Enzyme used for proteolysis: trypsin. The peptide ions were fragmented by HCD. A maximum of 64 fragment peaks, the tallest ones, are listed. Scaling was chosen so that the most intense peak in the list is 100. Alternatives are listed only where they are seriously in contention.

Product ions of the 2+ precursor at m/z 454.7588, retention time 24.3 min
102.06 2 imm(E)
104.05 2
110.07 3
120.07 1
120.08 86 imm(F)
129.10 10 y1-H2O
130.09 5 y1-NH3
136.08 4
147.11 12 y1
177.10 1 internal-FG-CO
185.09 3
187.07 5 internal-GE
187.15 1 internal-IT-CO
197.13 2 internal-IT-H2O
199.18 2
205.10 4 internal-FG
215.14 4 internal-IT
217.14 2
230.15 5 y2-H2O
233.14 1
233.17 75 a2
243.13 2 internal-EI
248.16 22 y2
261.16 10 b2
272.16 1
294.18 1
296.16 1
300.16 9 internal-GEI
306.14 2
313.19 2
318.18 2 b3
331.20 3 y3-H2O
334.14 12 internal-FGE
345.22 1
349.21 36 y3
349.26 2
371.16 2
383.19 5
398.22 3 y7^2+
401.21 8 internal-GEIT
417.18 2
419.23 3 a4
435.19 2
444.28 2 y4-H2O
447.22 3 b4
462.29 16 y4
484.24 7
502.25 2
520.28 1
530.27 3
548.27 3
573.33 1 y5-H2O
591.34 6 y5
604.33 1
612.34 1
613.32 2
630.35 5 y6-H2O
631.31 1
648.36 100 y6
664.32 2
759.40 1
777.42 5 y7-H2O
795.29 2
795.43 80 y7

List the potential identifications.
IFGEITTK (prob. 99%)